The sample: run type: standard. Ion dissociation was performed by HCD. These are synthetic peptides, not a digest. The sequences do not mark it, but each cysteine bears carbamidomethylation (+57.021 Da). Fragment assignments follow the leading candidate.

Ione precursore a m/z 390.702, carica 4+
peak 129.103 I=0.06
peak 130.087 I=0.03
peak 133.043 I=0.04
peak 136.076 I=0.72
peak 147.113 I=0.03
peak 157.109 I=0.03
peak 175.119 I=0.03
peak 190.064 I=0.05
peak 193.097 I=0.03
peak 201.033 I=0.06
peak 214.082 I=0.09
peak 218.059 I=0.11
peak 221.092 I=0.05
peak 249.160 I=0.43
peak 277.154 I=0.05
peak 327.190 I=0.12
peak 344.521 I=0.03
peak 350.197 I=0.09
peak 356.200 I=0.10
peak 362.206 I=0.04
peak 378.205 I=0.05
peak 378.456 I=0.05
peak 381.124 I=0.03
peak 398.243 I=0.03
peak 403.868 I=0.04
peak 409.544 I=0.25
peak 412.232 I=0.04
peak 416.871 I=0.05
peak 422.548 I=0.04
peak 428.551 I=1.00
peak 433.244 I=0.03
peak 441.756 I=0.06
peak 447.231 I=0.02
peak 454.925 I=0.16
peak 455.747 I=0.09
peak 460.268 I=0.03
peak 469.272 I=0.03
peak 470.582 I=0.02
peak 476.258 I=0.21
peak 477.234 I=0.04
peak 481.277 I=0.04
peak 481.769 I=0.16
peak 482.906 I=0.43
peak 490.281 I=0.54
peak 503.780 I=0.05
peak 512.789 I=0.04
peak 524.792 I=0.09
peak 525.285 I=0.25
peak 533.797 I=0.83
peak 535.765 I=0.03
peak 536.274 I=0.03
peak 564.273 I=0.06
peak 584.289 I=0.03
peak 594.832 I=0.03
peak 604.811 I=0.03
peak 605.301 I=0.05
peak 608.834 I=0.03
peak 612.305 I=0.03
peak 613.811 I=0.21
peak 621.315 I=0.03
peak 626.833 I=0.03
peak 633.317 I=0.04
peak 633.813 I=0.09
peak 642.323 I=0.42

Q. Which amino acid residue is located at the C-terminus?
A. Arginine (R).

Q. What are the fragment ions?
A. 175.119 is y1 +R; 130.087 is y3(3+) +RG; 398.243 is y7(2+); 441.756 is y8(2+) +S; 490.281 is y9(2+) +P; 327.190 is y9(3+); 533.797 is y10(2+) +S; 356.200 is y10(3+); 613.811 is y11(2+) +C; 409.544 is y11(3+); 642.323 is y12(2+) +G; 428.551 is y12(3+); 482.906 is y13(3+) +Y; 277.154 is b2 +LY; 157.109 is y1-H2O; 433.244 is y8-NH3(2+); 481.277 is y9-H2O(2+); 481.769 is y9-NH3(2+); 524.792 is y10-H2O(2+); 525.285 is y10-NH3(2+); 604.811 is y11-H2O(2+); 605.301 is y11-NH3(2+); 633.317 is y12-H2O(2+); 633.813 is y12-NH3(2+); 249.160 is a2; 190.064 is int(GC-CO); 193.097 is int(YG-CO); 218.059 is int(GC); 221.092 is int(YG); 381.124 is int(YGC); 133.043 is imm C(cam); 136.076 is imm Y

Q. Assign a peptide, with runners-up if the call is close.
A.
1) LYGCSPSGPRPRGR | very strong, 99%

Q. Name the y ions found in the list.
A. y1, y3, y7, y8, y9, y10, y11, y12 and y13.

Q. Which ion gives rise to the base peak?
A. m/z 428.551 represents y12(3+), namely the last 12 residues (GCSPSGPRPRGR), charge 3+.

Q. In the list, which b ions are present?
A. b2.

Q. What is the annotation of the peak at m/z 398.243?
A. m/z 398.243 is due to y7(2+), that is, the last 7 residues (GPRPRGR), charge 2+.